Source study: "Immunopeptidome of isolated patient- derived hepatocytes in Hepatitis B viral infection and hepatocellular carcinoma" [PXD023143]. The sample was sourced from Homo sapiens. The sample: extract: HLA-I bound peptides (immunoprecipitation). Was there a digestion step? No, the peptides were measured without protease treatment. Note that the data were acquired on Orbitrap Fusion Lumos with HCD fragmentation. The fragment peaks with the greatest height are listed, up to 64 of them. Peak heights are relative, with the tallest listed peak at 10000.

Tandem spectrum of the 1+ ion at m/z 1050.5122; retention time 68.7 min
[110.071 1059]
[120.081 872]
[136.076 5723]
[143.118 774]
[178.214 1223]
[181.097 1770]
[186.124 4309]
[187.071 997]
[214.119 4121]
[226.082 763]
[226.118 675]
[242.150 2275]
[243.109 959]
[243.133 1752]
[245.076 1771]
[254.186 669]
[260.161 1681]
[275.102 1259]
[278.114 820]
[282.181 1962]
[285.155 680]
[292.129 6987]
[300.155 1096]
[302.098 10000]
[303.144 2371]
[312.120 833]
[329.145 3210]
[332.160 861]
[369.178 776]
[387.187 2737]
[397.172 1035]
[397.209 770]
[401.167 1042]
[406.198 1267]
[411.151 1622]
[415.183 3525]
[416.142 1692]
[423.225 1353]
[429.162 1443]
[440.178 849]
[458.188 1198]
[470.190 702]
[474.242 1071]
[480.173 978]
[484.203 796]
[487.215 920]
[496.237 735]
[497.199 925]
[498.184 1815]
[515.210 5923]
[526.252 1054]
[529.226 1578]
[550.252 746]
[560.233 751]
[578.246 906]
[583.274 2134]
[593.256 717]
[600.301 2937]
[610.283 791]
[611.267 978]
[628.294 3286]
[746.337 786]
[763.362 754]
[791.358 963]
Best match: NVDEGIYQL (confidence 99%)
Error: +1.9 ppm | Explained intensity: 53% | Protein: Rho guanine nucleotide exchange factor 2 (ARHGEF2, Q92974) | Residues: 428-436 | Protein's organism: Homo sapiens | Residues the ladder does not order: N1-V2, Q8-L9
Peak annotations: 260.161 is y2, 423.225 is y3, 214.119 is b2, 329.145 is b3, 458.188 is b4, 515.210 is b5, 628.294 is b6, 791.358 is b7, 242.150 is y2-H2O, 440.178 is b4-H2O, 497.199 is b5-H2O, 498.184 is b5-NH3, 610.283 is b6-H2O, 611.267 is b6-NH3, 186.124 is a2, 487.215 is a5, 600.301 is a6, 763.362 is a7, 300.155 is EGI internal, 302.098 is DEG internal, 401.167 is VDEG internal, 415.183 is DEGI internal, 136.076 is Y immonium